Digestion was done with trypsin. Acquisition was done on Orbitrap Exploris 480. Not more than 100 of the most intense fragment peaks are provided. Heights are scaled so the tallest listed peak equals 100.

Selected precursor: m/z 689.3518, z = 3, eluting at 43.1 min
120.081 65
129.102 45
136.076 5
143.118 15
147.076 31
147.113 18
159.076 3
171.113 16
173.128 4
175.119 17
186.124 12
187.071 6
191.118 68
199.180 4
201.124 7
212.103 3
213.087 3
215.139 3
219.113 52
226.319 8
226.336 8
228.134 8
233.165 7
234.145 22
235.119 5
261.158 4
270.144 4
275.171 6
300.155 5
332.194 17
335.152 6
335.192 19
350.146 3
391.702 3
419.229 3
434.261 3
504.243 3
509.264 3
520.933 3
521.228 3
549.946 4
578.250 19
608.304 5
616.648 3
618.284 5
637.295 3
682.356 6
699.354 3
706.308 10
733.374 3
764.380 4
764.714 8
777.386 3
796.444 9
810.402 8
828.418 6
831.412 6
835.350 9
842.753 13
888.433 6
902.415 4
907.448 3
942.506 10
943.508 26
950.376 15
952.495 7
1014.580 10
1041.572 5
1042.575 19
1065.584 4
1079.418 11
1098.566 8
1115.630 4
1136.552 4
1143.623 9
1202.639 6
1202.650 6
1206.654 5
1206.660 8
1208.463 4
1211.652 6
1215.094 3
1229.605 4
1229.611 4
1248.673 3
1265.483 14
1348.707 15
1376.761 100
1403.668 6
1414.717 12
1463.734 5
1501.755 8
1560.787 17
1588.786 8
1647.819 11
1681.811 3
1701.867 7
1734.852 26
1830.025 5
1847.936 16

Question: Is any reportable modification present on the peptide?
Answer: Yes, as follows: deamidation on N16.

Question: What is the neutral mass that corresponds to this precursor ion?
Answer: 2065.034 Da, which is the difference m/z − 1.00728 multiplied by 3.

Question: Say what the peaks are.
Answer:
147.076 → y1 +Q
275.171 → y2 +K
504.243 → y5 +GN[Deamidated]G
618.284 → y6 +N
828.418 → y8 +PI
1098.566 → y10 +NR
1211.652 → y11 +L
1348.707 → y12 +H
1463.734 → y13 +D
1560.787 → y14 +P
1647.819 → y15 +S
1847.936 → y17 +LS
616.648 → y17^3
219.113 → b2 +AF
332.194 → b3 +L
419.229 → b4 +S
1734.852 → b16
191.118 → a2
350.146 → int. PDH
733.374 → int. PDHLNR
120.081 → imm. F

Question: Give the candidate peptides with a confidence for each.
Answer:
- AFLSSPDHLNRPINGN[Deamidated]GKQ (prob. 90%)